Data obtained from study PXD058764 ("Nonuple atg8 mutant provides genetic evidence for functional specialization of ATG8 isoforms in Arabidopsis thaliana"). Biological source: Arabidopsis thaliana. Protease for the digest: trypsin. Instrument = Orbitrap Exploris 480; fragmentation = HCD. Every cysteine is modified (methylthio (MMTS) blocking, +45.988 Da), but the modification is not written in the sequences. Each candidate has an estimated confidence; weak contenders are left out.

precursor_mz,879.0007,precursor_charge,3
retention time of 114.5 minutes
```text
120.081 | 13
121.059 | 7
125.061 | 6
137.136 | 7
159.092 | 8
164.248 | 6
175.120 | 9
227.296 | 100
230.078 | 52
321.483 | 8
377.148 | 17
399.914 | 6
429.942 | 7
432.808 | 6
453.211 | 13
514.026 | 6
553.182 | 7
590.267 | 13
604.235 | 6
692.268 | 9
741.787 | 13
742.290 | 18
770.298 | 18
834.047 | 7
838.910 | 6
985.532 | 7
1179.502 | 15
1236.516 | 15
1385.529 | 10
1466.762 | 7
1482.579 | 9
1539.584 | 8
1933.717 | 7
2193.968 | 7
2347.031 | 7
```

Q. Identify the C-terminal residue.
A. Arginine, i.e. R.

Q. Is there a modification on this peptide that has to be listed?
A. No modifications to list.

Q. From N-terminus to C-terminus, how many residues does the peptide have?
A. The peptide is 22 residues long.

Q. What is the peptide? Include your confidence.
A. DNFWEMGDTGPCGPCTEIHYDR (firm, 99%)

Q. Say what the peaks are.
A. 120.081 -> imm(F), 159.092 -> imm(W), 175.120 -> y1, 230.078 -> b2, 377.148 -> b3, 453.211 -> y3, 590.267 -> y4, 692.268 -> b5, 741.787 -> y12^2, 742.290 -> y12^2+i, 770.298 -> y13^2, 1179.502 -> y9, 1236.516 -> y10, 1385.529 -> y11, 1482.579 -> y12, 1539.584 -> y13